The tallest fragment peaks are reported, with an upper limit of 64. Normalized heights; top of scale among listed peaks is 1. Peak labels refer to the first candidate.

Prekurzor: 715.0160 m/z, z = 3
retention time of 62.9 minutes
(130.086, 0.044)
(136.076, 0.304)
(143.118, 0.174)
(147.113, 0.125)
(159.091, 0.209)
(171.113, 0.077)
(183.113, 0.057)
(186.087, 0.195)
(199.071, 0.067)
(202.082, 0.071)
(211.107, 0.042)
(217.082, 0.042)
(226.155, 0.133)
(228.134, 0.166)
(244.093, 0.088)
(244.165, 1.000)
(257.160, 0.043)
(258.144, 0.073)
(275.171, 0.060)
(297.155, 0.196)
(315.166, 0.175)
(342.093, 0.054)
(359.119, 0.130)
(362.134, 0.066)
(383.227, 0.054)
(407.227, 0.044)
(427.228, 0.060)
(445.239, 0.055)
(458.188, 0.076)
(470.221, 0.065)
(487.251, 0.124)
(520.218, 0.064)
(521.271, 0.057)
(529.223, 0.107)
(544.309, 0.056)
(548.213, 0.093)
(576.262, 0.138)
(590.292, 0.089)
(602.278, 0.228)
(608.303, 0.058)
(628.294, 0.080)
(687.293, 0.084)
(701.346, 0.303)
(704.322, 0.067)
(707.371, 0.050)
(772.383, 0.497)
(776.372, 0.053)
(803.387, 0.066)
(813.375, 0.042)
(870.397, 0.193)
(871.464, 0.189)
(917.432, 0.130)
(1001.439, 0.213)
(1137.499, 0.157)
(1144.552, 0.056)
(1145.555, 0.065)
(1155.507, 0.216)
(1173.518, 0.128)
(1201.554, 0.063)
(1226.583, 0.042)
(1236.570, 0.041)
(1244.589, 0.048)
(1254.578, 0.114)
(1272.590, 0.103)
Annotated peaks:
- y(1), 147.113
- y(2), 244.165
- y(4), 487.251
- y(5), 602.278
- y(6), 701.346
- y(7), 772.383
- b(2), 217.082
- b(10), 1173.518
- b(11), 1272.590
- y(1)-NH3, 130.086
- y(2)-H2O, 226.155
- y(4)-NH3, 470.221
- y(8)-H2O 2+, 427.228
- b(2)-H2O, 199.071
- b(3)-H2O, 362.134
- b(4)-H2O, 548.213
- b(10)-H2O, 1155.507
- b(11)-H2O, 1254.578
- a(11), 1244.589
- int(VA-CO), 143.118
- int(VA), 171.113
- int(DQ), 244.093
- int(DQD), 359.119
- int(VDQD), 458.188
- imm(Y), 136.076
- imm(W), 159.091
Hits:
* ESYWYK[Methyl]GTGSVVAVDQDPK [more likely than not]

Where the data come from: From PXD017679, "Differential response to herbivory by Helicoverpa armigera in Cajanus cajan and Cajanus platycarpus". Source species: Cajanus cajan. Experimental condition: material: leaf. Proteolysis was carried out with trypsin. The instrument in this experiment was Q Exactive HF.